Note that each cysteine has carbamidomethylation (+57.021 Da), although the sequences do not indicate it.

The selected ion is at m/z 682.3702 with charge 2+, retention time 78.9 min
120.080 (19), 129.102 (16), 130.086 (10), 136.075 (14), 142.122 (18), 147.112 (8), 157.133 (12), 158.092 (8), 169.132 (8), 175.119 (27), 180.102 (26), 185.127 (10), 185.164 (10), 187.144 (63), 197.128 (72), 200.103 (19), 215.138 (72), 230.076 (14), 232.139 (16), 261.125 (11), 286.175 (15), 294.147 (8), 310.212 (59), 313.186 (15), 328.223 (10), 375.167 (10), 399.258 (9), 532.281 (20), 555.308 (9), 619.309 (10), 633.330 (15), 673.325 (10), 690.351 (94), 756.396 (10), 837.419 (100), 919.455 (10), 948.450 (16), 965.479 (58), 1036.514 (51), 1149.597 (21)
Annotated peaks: 175.119 is y1 | 232.139 is y2 | 532.281 is y5 | 633.330 is y6 | 690.351 is y7 | 837.419 is y8 | 965.479 is y9 | 1036.514 is y10 | 1149.597 is y11 | 215.138 is b2 | 328.223 is b3 | 399.258 is b4 | 158.092 is y1-NH3 | 673.325 is y7-NH3 | 948.450 is y9-NH3 | 197.128 is b2-H2O | 310.212 is b3-H2O | 187.144 is a2 | 157.133 is int(LA-CO) | 185.127 is int(LA) | 200.103 is int(AQ) | 286.175 is int(TLA) | 313.186 is int(LAQ) | 120.080 is Imm-F
First choice: ITLAQFGTSNVGR 0.99
Modified residues: none; Chemical formula: C59H98N18O19; Calculated mass: 1362.7256 Da; Intensity explained: 81%; Bonds covered: 9 of 12; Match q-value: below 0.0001; Protein: Glutamate--cysteine ligase (gshA, B4EUV9); Residues the ladder does not order: I1-T2, S9-V11

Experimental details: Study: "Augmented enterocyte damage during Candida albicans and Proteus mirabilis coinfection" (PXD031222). Species in the dataset: Candida albicans and Proteus mirabilis HI4320. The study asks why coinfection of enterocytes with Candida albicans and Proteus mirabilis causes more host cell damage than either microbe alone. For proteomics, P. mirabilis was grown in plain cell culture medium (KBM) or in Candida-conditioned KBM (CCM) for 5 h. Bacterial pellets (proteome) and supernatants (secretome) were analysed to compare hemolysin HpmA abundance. Sample conditions: strain: HI4320; medium: KBM cell culture medium; treatment: none (unconditioned medium); time: 5 h. Cleavage enzyme: trypsin. For these measurements the instrument was Q Exactive HF.